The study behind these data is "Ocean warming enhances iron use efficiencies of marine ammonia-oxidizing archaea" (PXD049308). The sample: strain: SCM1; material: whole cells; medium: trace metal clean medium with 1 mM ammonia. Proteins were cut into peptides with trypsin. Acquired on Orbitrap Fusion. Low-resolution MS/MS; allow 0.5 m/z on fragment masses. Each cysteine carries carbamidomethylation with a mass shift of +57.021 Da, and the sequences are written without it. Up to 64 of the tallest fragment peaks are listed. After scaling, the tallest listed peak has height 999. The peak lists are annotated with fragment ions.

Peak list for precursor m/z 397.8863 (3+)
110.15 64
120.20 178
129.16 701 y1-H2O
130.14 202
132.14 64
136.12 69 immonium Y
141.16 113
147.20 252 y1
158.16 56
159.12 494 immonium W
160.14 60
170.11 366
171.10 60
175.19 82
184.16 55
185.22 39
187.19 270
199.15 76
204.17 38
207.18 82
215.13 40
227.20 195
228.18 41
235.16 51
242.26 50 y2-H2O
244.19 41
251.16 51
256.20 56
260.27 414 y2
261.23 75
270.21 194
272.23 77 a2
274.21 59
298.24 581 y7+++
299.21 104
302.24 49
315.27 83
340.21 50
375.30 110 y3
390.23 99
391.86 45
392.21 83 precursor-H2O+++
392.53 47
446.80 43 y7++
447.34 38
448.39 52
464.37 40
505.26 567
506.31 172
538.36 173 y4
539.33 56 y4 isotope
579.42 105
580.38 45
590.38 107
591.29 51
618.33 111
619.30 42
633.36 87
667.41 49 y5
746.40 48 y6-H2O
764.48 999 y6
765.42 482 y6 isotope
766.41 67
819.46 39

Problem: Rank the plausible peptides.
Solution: IWKPEYDLK
Estimated confidence: near certain, 99%

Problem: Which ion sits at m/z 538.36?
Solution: For m/z 538.36, the assignment is y4: the last 4 residues (YDLK), charge 1+.

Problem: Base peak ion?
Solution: Ion y6 is the peak at m/z 764.48: the last 6 residues (PEYDLK), charge 1+.